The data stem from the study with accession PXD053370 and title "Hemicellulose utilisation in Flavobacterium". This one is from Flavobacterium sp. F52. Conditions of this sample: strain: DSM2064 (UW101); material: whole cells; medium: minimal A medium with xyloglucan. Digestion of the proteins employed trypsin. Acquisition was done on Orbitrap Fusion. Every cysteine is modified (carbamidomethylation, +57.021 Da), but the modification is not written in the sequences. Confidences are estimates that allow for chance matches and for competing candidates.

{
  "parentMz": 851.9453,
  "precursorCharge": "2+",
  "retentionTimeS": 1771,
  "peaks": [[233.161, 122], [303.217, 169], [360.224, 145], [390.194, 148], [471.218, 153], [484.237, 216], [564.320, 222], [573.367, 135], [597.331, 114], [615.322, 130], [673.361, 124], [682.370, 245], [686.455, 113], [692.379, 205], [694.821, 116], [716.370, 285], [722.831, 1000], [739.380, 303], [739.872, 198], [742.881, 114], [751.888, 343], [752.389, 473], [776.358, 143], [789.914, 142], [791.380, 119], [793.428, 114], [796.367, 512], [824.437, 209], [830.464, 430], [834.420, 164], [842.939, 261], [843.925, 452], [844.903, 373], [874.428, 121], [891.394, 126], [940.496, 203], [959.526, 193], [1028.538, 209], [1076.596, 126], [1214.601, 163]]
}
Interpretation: SIAETLEEGGDKIVNK
Match probability: 90%
Formula: C72H123N19O28; Precursor error: -1.4 ppm; Intensity explained: 20%; Precursor neutral mass: 1701.876 Da; Order not shown by the fragments: S1-I2, E4-I13, V14-K16
Identified fragments:
mz,ion
752.389,y14 2+ iso1
751.888,y14 2+
716.370,y13 2+
842.939,prec-H2O 2+
484.237,b5-H2O
360.224,y3
742.881,y14-H2O 2+